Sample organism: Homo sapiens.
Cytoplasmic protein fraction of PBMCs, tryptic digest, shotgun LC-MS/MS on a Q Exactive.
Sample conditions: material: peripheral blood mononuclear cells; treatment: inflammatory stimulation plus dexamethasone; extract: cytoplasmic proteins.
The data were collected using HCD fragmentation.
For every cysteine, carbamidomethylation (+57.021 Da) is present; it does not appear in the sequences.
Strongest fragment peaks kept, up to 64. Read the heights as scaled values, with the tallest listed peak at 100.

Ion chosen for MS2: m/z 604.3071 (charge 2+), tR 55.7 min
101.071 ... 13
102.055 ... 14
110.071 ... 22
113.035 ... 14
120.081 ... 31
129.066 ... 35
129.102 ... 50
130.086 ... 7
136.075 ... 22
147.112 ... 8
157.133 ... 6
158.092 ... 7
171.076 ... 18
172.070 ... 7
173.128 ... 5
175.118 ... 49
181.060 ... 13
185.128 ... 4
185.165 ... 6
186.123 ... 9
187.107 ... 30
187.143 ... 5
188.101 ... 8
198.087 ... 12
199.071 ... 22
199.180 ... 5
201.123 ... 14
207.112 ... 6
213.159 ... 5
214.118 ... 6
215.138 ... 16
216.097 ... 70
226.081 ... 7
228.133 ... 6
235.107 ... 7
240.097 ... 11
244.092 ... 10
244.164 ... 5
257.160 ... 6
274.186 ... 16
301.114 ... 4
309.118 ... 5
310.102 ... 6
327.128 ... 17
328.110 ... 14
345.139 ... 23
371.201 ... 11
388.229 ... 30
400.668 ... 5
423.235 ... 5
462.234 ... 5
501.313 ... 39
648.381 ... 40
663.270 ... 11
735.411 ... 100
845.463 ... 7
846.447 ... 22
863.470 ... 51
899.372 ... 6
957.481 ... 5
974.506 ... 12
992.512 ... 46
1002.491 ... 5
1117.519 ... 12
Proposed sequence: TNEQSFLNVR
Confidence in the match: secure
Modified residues: none
Monoisotopic mass: 1206.5993 Da
Error: +0.3 ppm
Share of listed intensity explained: 66%
Bonds covered: 8 of 9
Order not fixed by the main ion series: T1-N2
Labelled peaks: 735.411 [y6]; 216.097 [b2]; 863.470 [y7]; 175.118 [y1]; 992.512 [y8]; 648.381 [y5]; 501.313 [y4]; 120.081 [immonium F]; 388.229 [y3]; 345.139 [b3]; 199.071 [b2-NH3]; 846.447 [y7-NH3]; 327.128 [b3-H2O]; 274.186 [y2]; 328.110 [b3-NH3]; 102.055 [immonium E]; 101.071 [immonium Q]; 974.506 [y8-H2O]; 198.087 [b2-H2O]; 371.201 [y3-NH3]; 244.092 [int NE]; 186.123 [int NV-CO]; 188.101 [a2]; 845.463 [y7-H2O]; 235.107 [int SF]; 158.092 [y1-NH3]; 226.081 [int NE-H2O]; 228.133 [int LN]; 257.160 [y2-NH3]; 207.112 [int SF-CO]; 214.118 [int NV]; 423.235 [y7-H2O 2+]; 462.234 [int SFLN]